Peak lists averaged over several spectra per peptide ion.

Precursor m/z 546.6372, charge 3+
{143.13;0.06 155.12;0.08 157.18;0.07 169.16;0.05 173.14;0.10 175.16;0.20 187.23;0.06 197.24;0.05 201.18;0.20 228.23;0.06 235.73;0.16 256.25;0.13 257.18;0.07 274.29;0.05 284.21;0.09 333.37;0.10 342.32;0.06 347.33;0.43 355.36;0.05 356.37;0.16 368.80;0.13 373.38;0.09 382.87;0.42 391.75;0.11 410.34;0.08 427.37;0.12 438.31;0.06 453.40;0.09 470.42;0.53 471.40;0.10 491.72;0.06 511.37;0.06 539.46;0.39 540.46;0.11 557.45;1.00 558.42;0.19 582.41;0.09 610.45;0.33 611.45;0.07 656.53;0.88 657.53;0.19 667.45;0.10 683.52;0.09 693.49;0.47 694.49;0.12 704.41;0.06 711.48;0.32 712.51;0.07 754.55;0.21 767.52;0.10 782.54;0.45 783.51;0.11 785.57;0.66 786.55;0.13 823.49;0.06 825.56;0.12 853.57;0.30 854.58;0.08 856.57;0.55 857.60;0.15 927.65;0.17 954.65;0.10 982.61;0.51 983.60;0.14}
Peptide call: RVPGEATAAEVSPVVR
How sure: firm, 99%
Share of listed intensity explained: 80%
Residues whose order the peaks leave open: R1-V2, P3-G4
Peak labels:
{143.13;0.06 [unknown] 155.12;0.08 [unknown] 157.18;0.07 [y1-H2O] 169.16;0.05 [unknown] 173.14;0.10 [unknown] 175.16;0.20 [y1] 187.23;0.06 [y3 2+] 197.24;0.05 [unknown] 201.18;0.20 [unknown] 228.23;0.06 [a2] 235.73;0.16 [y4 2+] 256.25;0.13 [b2] 257.18;0.07 [unknown] 274.29;0.05 [y2] 284.21;0.09 [unknown] 333.37;0.10 [unknown] 342.32;0.06 [unknown] 347.33;0.43 [unknown] 355.36;0.05 [y3-H2O] 356.37;0.16 [y3-NH3 or b7 2+] 368.80;0.13 [unknown] 373.38;0.09 [y3] 382.87;0.42 [b8-H2O 2+] 391.75;0.11 [b8 2+] 410.34;0.08 [b4] 427.37;0.12 [b9 2+] 438.31;0.06 [unknown] 453.40;0.09 [y4-NH3] 470.42;0.53 [y4] 471.40;0.10 [y4 isotope] 491.72;0.06 [b10 2+] 511.37;0.06 [a5] 539.46;0.39 [b5] 540.46;0.11 [unknown] 557.45;1.00 [y5] 558.42;0.19 [y5 isotope] 582.41;0.09 [a6] 610.45;0.33 [b6] 611.45;0.07 [b6 isotope] 656.53;0.88 [y6] 657.53;0.19 [y6 isotope] 667.45;0.10 [unknown] 683.52;0.09 [unknown] 693.49;0.47 [b7-H2O] 694.49;0.12 [unknown] 704.41;0.06 [unknown] 711.48;0.32 [b7] 712.51;0.07 [b7 isotope] 754.55;0.21 [unknown] 767.52;0.10 [y7-H2O] 782.54;0.45 [b8] 783.51;0.11 [b8 isotope] 785.57;0.66 [y7] 786.55;0.13 [y7 isotope] 823.49;0.06 [unknown] 825.56;0.12 [unknown] 853.57;0.30 [b9] 854.58;0.08 [b9 isotope] 856.57;0.55 [y8] 857.60;0.15 [y8 isotope] 927.65;0.17 [y9] 954.65;0.10 [unknown] 982.61;0.51 [b10] 983.60;0.14 [b10 isotope]}

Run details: Sample from Zea mays. Peptide fragmentation: HCD. MS2 resolution: low (0.5 m/z tolerance).